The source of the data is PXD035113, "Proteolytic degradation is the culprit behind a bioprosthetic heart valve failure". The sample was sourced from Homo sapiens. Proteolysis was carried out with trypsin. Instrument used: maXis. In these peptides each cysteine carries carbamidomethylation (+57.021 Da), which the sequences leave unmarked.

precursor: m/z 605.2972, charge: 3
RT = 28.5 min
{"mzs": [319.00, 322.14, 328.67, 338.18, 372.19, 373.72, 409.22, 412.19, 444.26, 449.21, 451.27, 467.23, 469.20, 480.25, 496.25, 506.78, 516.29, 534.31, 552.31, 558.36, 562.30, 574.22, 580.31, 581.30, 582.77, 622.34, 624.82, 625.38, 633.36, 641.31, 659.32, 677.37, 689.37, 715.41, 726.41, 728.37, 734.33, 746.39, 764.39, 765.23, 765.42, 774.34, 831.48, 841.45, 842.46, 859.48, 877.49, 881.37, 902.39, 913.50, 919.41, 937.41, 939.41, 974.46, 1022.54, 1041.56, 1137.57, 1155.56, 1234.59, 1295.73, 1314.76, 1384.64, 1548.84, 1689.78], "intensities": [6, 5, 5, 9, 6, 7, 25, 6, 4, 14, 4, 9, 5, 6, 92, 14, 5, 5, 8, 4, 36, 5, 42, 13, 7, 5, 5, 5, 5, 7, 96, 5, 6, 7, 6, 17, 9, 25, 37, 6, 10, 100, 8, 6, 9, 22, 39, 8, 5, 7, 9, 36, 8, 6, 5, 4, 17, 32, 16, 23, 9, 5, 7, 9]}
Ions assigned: 322.14 int. YSA; 338.18 y2; 409.22 y3; 449.21 b4-18; 451.27 int. LSHL; 467.23 b4; 469.20 y7^2+; 496.25 y4; 552.31 a5; 562.30 b5-18; 580.31 b5; 641.31 y5-18; 659.32 y5; 677.37 b6; 746.39 b7-18; 764.39 b7; 774.34 y6; 859.48 b8-18; 877.49 b8; 937.41 y7; 1022.54 b9-18; 1137.57 b10-18; 1155.56 b10; 1234.59 y10
Proposed peptide: ELSHLPSLYDYSAYR (very strong)
Modifications: none
Chemical formula: C83H120N20O26
Calculated mass: 1812.8683 Da
Error: +0.8 ppm
Intensity explained: 70%
Bonds covered: 10 of 14
From protein: Complement component C7 (C7, P10643)
Protein's organism: Homo sapiens
Precursor neutral mass: 1812.870 Da